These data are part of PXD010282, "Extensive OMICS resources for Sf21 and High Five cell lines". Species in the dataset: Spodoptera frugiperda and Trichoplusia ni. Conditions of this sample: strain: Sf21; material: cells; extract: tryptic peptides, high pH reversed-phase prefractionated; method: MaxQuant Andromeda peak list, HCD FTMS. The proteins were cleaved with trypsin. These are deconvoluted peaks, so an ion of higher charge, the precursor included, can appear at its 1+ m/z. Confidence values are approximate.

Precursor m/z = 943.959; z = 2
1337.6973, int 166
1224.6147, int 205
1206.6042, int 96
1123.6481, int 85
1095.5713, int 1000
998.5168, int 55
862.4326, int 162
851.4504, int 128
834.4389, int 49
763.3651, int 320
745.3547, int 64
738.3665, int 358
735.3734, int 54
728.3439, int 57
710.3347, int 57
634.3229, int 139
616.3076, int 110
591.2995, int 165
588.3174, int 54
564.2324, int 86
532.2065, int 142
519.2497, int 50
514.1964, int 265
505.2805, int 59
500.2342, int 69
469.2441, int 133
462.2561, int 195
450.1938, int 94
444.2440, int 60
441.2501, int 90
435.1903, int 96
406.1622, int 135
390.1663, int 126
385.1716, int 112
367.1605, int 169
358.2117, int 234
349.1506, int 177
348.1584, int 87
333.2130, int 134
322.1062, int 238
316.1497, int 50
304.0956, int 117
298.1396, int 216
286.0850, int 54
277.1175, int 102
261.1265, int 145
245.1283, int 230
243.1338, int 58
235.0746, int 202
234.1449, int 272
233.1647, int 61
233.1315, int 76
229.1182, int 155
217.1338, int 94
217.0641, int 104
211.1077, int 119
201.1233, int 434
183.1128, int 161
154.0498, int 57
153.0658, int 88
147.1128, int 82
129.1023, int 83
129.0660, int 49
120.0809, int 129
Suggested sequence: EVSSM[Oxidation]LEPFIFEEVSK
Certainty: 99%
Mods: oxidation on M5; Protein: D-2-hydroxyglutarate dehydrogenase, mitochondrial (LOC118281643, A0A2H1V529); Species: Spodoptera frugiperda; Order not fixed by the main ion series: E1-V2, S4-M5
Fragment assignments: 120.0809 imm F; 129.1023 y1-H2O; 147.1128 y1; 201.1233 a2; 211.1077 b2-H2O; 217.0641 internal SM[Oxidation]-H2O; 217.1338 internal PF-CO; 229.1182 b2; 233.1315 internal M[Oxidation]L-CO; 234.1449 y2; 235.0746 internal SM[Oxidation]; 243.1338 internal LE; 245.1283 internal PF; 261.1265 internal M[Oxidation]L; 277.1175 internal FE; 298.1396 b3-H2O; 304.0956 internal SSM[Oxidation]-H2O; 316.1497 b3; 322.1062 internal SSM[Oxidation]; 333.2130 y3; 348.1584 internal SM[Oxidation]L; 358.2117 internal PFI; 385.1716 b4-H2O; 390.1663 internal M[Oxidation]LE; 406.1622 internal FEE; 435.1903 internal SSM[Oxidation]L; 444.2440 y4-H2O; 462.2561 y4; 505.2805 internal PFIF; 532.2065 b5-H2O; 591.2995 y5; 634.3229 internal PFIFE; 728.3439 b7-CH4SO; 738.3665 y6; 763.3651 internal PFIFEE; 851.4504 y7; 998.5168 y8; 1095.5713 y9; 1206.6042 y10-H2O; 1224.6147 y10; 1337.6973 y11